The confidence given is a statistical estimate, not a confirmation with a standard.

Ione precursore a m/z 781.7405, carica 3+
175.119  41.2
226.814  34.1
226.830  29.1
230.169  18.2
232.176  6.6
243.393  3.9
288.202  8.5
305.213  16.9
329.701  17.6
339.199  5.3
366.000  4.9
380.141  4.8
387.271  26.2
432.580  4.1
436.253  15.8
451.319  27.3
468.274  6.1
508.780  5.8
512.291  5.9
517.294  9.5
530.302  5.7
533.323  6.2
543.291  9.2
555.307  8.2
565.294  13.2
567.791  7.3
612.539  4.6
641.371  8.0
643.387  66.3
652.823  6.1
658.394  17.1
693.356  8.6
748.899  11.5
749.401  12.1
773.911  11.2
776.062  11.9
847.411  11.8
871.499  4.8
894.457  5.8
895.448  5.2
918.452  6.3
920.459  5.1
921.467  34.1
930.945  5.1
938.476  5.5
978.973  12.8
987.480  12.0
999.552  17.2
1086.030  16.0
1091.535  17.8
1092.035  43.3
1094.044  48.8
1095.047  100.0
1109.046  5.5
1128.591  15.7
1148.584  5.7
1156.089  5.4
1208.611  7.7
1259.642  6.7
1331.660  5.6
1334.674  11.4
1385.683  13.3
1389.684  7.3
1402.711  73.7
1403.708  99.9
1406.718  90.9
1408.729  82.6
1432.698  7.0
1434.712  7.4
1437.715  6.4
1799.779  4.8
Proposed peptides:
#1 [TMTpro]-YSYEASLMALHDRDVIR, 0.99
PTMs: a TMTpro tag on the N-terminus
Monoisotopic mass: 2342.2014 Da
Cleavages seen: 10 of 16
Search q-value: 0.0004
Precursor neutral mass: 2342.200 Da
Order not shown by the fragments: Y3-E4, S6-A9, L10-D12
Fragment ions: 175.12 -> y1 | 288.20 -> y2 | 305.21 -> cleaved tag | 329.70 -> y5^2+ | 380.14 -> internal SYE | 387.27 -> y3 | 468.27 -> b1 | 512.29 -> y8^2+ | 555.31 -> b2 | 641.37 -> y5-NH3 | 658.39 -> y5 | 748.90 -> y13^2+ | 749.40 -> y13^2+ isotope | 776.06 -> parent-NH3^3+ | 847.41 -> b4 | 918.45 -> b5 | 921.47 -> b13^2+ | 938.48 -> y16^2+ | 978.97 -> b14^2+ | 987.48 -> b6-H2O | 1208.61 -> y10-NH3 | 1408.73 -> y12-NH3
Probable co-eluting peptide: [TMTpro]-MEQLDLNQIR [z=2] - 530.30 -> y4 | 565.29 -> b2 | 643.39 -> y5 | 693.36 -> b3 | 871.50 -> y7 | 999.55 -> y8 | 1128.59 -> y9 | 1148.58 -> b7

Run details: Digestion of the proteins employed trypsin. The data come from Orbitrap Fusion Lumos.